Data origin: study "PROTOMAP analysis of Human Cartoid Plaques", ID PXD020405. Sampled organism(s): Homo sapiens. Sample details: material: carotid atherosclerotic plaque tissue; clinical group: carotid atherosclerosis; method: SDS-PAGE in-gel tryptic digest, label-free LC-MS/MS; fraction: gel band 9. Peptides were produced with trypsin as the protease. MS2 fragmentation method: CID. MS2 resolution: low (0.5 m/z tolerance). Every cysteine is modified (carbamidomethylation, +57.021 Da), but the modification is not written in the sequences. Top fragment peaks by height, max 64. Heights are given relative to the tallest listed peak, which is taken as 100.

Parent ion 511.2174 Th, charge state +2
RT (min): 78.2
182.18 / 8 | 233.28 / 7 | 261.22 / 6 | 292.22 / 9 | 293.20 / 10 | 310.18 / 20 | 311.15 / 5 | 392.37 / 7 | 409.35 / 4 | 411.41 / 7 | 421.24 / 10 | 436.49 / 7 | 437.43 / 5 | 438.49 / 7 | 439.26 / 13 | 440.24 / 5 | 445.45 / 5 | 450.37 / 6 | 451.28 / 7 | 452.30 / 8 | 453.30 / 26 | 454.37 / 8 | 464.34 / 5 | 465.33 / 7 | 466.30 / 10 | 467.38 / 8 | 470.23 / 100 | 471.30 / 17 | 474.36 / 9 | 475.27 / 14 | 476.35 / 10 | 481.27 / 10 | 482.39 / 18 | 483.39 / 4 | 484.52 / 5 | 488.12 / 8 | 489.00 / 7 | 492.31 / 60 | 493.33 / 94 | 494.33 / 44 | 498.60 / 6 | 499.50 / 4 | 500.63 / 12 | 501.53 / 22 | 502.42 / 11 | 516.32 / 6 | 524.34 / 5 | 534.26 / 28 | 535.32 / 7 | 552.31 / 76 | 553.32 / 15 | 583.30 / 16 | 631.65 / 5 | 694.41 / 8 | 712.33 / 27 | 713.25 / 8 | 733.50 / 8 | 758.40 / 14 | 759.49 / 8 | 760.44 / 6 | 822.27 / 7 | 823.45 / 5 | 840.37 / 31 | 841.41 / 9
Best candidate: TSSYLCQY
Probability correct: 99%
PTMs: only the fixed ones | Molecular formula: C44H64N10O16S | Mass error: -2.0 ppm | Bonds covered: 4 of 7 | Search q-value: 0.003 | Observed mass: 1020.420 Da | Peptide ends: one end was not made by the enzyme | Order taken from the database: T1-Y4
Fragment matches: 182.18 = y1; 292.22 = y2-H2O; 293.20 = y2-NH3; 310.18 = y2; 421.24 = b4-H2O; 439.26 = b4; 440.24 = b4+i; 470.23 = y3; 471.30 = y3+i; 524.34 = a5; 534.26 = b5-H2O; 535.32 = b5-H2O+i; 552.31 = b5; 553.32 = b5+i; 583.30 = y4; 694.41 = b6-H2O; 712.33 = b6; 713.25 = b6+i; 840.37 = b7; 841.41 = b7+i